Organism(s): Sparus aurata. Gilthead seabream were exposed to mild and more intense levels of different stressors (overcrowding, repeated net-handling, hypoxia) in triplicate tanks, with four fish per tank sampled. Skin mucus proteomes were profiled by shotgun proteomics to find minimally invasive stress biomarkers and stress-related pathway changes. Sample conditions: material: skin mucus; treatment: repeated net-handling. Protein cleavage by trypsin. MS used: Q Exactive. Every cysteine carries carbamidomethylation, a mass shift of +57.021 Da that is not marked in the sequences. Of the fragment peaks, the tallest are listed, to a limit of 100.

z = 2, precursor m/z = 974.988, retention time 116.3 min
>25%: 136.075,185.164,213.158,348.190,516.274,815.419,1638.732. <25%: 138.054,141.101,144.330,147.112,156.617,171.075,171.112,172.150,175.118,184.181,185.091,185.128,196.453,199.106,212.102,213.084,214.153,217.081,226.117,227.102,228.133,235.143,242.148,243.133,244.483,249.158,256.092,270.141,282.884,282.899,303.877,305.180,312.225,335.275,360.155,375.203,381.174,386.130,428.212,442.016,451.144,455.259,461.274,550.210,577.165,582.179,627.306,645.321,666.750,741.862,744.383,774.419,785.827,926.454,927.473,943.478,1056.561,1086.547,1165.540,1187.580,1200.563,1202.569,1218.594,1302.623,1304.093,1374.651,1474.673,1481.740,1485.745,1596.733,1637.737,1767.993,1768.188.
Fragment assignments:
213.158	b2
516.274	y5
136.075	Y immonium
185.164	a2
815.419	y8
1638.732	y15 M+1
312.225	b3
1474.673	y14
147.112	y1
1302.623	y12
645.321	y6
1637.737	y15
627.306	y6-H2O
242.148	int(LQ)
1056.561	y10
943.478	y9
926.454	y9-NH3
214.153	int(LQ-CO)
744.383	y7
451.144	int(YGDD)
227.102	int(EP)
305.180	y3
199.106	int(EP-CO)
360.155	int(DML)
212.102	int(PN)
171.112	int(AV)
428.212	int(QAVE)
Matches: {"IVVYGDDMLQAVEPNSAK": "99%"}
Calculated monoisotopic mass: 1947.9612 Da
Bond coverage: 12 of 17
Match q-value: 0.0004
Protein match: Deoxyribonuclease 1 like 4, tandem duplicate 1 (dnase1l4.1, A0A671UKQ4)
Protein's organism: Sparus aurata